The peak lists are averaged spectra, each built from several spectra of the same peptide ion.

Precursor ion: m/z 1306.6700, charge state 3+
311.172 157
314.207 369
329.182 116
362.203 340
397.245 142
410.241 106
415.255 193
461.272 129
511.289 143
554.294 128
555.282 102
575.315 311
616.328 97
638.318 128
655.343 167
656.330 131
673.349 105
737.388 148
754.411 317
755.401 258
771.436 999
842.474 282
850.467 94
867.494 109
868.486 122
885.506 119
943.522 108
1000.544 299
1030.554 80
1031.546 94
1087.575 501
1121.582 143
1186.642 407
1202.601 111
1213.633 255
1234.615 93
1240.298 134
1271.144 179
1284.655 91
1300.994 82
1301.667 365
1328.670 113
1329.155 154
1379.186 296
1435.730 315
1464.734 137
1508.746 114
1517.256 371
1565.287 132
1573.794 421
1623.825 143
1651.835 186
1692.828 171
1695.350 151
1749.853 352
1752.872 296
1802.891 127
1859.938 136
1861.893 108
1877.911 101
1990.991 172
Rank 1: TVLTNSGVLYITDDGKHIIQGPMYDVSGTAPVNVTNK
Certainty: firm
Calculated monoisotopic mass: 3916.9881 Da
Intensity explained: 83%
Bond coverage: 26 of 36
Species: Escherichia coli
Order taken from the database: T1-L3, T12-D13, G15-I18, P22-M23, P31-V32, T35-K37
Peaks accounted for:
* 311.17 = int PVN
* 314.21 = b3
* 329.18 = y6-NH3^2
* 362.20 = y3
* 397.25 = b4-H2O
* 410.24 = int PVNV
* 415.26 = b4
* 461.27 = y4
* 511.29 = b5-H2O
* 575.32 = y5
* 616.33 = b6
* 655.34 = b7-H2O
* 656.33 = b7-NH3
* 673.35 = b7
* 754.41 = b8-H2O
* 755.40 = b8-NH3
* 771.44 = y7
* 842.47 = y8
* 867.49 = b9-H2O
* 868.49 = b9-NH3
* 885.51 = b9
* 943.52 = y9
* 1000.54 = y10
* 1030.55 = b10-H2O
* 1031.55 = b10-NH3
* 1087.58 = y11
* 1186.64 = y12
* 1213.63 = y23^2
* 1271.14 = y24^2
* 1284.66 = y13-NH3
* 1300.99 = p-NH3^3
* 1301.67 = y13
* 1379.19 = y26^2
* 1435.73 = y27^2
* 1464.73 = y14
* 1508.75 = y28-NH3^2
* 1517.26 = y28^2
* 1565.29 = b30-H2O^2
* 1573.79 = y29^2
* 1651.84 = y31^2
* 1692.83 = y16
* 1695.35 = y32^2
* 1749.85 = y17
* 1802.89 = y34^2
* 1877.91 = y18
* 1990.99 = y19

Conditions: The material is from Escherichia coli. Fragmentation: HCD.